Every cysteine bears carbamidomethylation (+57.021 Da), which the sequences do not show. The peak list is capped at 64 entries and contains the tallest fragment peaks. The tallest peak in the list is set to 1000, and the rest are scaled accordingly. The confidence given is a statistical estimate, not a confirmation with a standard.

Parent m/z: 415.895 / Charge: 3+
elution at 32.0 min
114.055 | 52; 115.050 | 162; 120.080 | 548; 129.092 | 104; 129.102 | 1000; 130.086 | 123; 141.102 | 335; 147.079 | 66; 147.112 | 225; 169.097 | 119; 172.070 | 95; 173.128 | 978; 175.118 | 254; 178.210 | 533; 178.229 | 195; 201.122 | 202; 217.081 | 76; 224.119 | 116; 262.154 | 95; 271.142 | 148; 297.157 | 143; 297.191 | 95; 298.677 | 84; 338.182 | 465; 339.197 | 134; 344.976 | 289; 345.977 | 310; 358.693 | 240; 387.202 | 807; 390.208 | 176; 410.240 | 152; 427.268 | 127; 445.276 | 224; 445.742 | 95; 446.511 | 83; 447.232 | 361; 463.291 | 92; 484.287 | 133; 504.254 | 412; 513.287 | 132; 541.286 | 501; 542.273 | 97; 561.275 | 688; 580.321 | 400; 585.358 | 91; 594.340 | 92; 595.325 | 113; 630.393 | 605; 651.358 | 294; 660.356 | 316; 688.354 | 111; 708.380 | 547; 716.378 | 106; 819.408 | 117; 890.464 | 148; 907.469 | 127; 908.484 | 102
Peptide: (ac)-AKPAQGAK(gg)YR
Estimated probability: 0.99
Alternative assignments: none
Modifications: acetylation on the N-terminus and a diglycine remnant of ubiquitin on K8
Molecular formula: C54H88N18O16
Explained intensity: 21%
Bonds covered: 8 of 9
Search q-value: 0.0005
Matched peaks: b1+ = 114.055; y1+ = 175.118; int PAQ = 297.157; int KPA = 297.191; y2+ = 338.182; b3+ = 339.197; b4+ = 410.240; b8-H2O++ = 445.742; y3+ = 580.321; b6+ = 595.325; y4+ = 651.358; y5+ = 708.380; y6-NH3+ = 819.408; y7+ = 907.469; b8+ = 908.484

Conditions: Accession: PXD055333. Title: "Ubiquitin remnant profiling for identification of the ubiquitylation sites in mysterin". Biological source: Homo sapiens. Experimental condition: strain: HEK293T; material: cells; genotype: mysterin RING finger and RZ finger mutant (H4014N/H4509A) overexpression; extract: K-ε-GG ubiquitin remnant peptide enrichment. The proteins were cleaved with trypsin. Acquisition: HCD on Orbitrap Fusion Lumos.